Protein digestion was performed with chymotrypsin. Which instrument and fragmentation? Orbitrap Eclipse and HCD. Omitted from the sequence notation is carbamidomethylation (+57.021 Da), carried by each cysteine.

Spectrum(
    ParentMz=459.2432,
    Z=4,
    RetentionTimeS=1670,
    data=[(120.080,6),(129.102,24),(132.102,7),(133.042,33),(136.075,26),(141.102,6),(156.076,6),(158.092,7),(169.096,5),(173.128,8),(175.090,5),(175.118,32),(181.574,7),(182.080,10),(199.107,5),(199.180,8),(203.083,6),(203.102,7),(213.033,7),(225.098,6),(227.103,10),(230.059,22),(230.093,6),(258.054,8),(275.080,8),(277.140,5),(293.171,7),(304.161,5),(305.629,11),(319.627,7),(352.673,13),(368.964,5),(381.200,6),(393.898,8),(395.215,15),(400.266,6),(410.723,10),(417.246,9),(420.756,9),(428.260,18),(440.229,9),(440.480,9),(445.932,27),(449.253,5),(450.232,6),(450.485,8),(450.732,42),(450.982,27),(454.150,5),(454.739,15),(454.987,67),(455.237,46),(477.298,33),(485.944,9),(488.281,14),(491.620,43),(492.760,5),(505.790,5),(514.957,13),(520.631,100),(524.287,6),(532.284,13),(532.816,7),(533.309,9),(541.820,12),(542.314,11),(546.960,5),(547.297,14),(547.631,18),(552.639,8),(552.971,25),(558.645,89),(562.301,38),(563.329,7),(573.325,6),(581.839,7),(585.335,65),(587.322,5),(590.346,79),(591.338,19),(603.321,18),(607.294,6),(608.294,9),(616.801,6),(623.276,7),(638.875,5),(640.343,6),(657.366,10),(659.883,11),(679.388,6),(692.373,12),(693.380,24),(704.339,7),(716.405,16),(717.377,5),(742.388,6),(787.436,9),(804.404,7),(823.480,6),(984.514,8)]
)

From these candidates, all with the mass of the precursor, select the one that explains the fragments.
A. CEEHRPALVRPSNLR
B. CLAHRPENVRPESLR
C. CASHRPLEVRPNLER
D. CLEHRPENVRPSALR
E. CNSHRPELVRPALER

Which one? E, CNSHRPELVRPALER. The matched b and y ions number 2 for A, 2 for B, 5 for C, 3 for D and 16 for E.

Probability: 0.99
Interpreted peaks:
- y1, 175.12
- y2, 304.16
- y3, 417.25
- y4, 488.28
- y5, 585.34
- y5^2, 293.17
- y7^2, 420.76
- y8^2, 477.30
- y9^2, 541.82
- y10^2, 590.35
- y10^3, 393.90
- y11^3, 445.93
- y12^3, 491.62
- y12^4, 368.96
- y13^3, 520.63
- y14^3, 558.65
- b2, 275.08
- y1-17, 158.09
- y7-17, 823.48
- y9-18^2, 532.82
- y9-17^2, 533.31
- y11-17^2, 659.88
- b2-17, 258.05
- b5-17^2, 319.63
- b10-17^2, 616.80
- a1, 133.04
- precursor-18^4, 454.74
- precursor-17^4, 454.99
- int(PA-28), 141.10
- int(PA), 169.10
- int(PE-28), 199.11
- int(SH), 225.10
- int(PE), 227.10
- int(SHR), 381.20
- precursor-17^4 13C, 455.24